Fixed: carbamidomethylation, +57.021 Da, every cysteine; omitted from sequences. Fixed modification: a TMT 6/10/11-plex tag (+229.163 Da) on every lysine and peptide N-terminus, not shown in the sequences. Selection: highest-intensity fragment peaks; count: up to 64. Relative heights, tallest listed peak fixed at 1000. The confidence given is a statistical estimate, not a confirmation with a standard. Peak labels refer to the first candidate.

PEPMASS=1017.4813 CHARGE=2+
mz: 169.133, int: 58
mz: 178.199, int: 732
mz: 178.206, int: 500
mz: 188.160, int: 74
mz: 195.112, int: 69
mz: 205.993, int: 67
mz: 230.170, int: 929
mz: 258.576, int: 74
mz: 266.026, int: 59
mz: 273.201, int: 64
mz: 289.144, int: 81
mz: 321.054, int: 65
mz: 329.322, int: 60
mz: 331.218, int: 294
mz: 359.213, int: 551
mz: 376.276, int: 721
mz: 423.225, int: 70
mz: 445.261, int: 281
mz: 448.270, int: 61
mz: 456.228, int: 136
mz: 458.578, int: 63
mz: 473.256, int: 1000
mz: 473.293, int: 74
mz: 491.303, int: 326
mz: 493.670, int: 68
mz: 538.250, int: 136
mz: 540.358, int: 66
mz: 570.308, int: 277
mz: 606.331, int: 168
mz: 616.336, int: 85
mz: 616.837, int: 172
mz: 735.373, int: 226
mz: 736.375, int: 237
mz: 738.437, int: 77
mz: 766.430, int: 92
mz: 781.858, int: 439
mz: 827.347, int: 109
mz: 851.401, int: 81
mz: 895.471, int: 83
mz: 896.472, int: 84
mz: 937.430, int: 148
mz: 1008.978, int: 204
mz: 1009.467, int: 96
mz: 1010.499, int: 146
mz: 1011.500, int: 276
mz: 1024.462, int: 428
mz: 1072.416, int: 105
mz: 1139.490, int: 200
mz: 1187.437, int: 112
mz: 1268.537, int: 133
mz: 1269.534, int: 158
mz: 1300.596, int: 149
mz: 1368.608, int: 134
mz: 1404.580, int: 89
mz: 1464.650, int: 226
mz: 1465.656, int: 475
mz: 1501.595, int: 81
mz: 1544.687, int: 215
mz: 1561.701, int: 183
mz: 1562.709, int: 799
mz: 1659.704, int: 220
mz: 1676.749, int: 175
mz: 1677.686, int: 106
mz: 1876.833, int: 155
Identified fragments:
  376.276 y1
  491.303 y2
  606.331 y3
  735.373 y4
  937.430 y6
  1024.462 y7
  1139.490 y8
  1268.537 y9
  1464.650 y11
  1561.701 y12
  359.213 b1
  473.256 b2
  570.308 b3
  766.430 b5
  895.471 b6
  1010.499 b7
  473.293 y2-H2O
  1544.687 y12-NH3
  456.228 b2-NH3
  331.218 a1
  445.261 a2
  738.437 a5
  195.112 internal PP
  423.225 internal PPVE
  538.250 internal PPVED
  230.170 intact tag
  896.472 b6 isotope
  1269.534 y9 isotope
Assignment: ENPPVEDSSDEDDK [confident, 99%]
Modified residues: only the fixed ones
Calculated mass: 2032.9479 Da
Precursor error: +0.1 ppm
Explained intensity: 54%
Bond coverage: 11 of 13
Source protein: Dolichyl-diphosphooligosaccharide--protein glycosyltransferase subunit STT3B (Stt3b, Q3TDQ1)
Residues: 488-501
Taxon: Mus musculus

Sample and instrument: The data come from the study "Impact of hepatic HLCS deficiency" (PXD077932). The specimen is from Mus musculus. Experimental condition: run type: fraction series; material: liver; genotype: Hlcs floxed; time: 24 h fasted; tmt mix: eGFP-injected control and iCre-injected Hlcs liver knockout; fraction: 20. The proteins underwent trypsin digestion. Instrument: Orbitrap Fusion Lumos, HCD.